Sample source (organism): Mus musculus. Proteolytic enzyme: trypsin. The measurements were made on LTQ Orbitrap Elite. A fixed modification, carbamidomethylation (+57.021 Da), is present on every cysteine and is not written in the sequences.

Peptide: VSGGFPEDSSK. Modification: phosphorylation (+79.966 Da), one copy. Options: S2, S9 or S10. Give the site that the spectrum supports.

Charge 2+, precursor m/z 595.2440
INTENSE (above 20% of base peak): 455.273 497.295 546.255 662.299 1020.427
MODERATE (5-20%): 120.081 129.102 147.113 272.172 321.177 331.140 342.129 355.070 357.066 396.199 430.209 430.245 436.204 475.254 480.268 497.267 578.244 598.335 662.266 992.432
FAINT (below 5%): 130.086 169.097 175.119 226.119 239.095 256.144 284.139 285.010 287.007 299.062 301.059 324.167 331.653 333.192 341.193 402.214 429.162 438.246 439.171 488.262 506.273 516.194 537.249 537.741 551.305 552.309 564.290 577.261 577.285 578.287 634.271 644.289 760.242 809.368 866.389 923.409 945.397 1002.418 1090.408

There is a fit between y_3 at 321.177, y_4 at 436.204 and y_6 at 662.299 and S2, and none between y_3 at 321.177, y_4 at 436.204 and y_6 at 662.299 and S9. The modification must be on S2, not on S10, to fit y_3 at 321.177, y_4 at 436.204 and y_6 at 662.299. VS(+79.97)GGFPEDSSK, with S2 as the site.

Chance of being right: 0.99
Ion assignments: 120.081 [immonium F] | 129.102 [y_1-H2O] | 130.086 [y_1-NH3] | 147.113 [y_1] | 169.097 [b_2-H3PO4] | 226.119 [b_3-H3PO4] | 321.177 [y_3] | 331.653 [y_6^2] | 342.129 [internal PED] | 429.162 [internal PEDS] | 430.209 [b_5-H3PO4] | 436.204 [y_4] | 516.194 [internal PEDSS] | 546.255 [parent-H3PO4^2] | 644.289 [y_6-H2O] | 662.299 [y_6] | 809.368 [y_7] | 866.389 [y_8] | 923.409 [y_9] | 945.397 [b_10-H3PO4] | 992.432 [y_10-H3PO4] | 1090.408 [y_10]